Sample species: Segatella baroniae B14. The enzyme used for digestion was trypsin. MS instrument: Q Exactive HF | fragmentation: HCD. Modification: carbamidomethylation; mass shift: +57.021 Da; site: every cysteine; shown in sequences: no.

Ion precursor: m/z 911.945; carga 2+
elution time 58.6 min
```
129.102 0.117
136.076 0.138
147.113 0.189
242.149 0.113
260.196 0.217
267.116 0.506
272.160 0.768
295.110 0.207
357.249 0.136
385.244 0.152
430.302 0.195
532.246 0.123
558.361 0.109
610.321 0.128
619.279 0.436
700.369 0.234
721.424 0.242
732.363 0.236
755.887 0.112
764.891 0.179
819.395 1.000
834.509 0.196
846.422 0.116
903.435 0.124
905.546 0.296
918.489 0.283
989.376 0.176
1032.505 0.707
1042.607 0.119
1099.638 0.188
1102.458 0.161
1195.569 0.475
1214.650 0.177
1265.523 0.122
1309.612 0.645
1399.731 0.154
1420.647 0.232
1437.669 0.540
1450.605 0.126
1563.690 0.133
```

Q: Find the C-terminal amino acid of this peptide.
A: That is lysine (K).

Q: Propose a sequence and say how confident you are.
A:
1. MYEGQDGHALYQGLIK (prob. 99%)

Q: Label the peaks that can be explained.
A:
| m/z | ion |
|---|---|
| 267.116 | a2 |
| 905.546 | y8 |
| 721.424 | y6 |
| 700.369 | y13 2+ |
| 260.196 | y2 |
| 295.110 | b2 |
| 834.509 | y7 |
| 430.302 | y4 |
| 147.113 | y1 |
| 764.891 | y14 2+ |
| 1214.650 | y11 |
| 989.376 | b9 |
| 1102.458 | b10 |
| 1399.731 | y13 |
| 136.076 | imm Y |
| 1563.690 | b14 |
| 1450.605 | b13 |
| 903.435 | precursor-NH3 2+ |
| 1265.523 | b11 |
| 1042.607 | y9 |
| 129.102 | y1-H2O |
| 846.422 | y15 2+ |
| 755.887 | y14-H2O 2+ |
| 558.361 | y5 |
Likely co-fragmented peptide: TGLIQNYNVSLSNGGER/2 at m/z 911.46, with b3 272.160, b4 385.244, y5 532.246, y6 619.279, y7 732.363, y8 819.395, y10 1032.505, y11 1195.569, y12 1309.612, y13 1437.669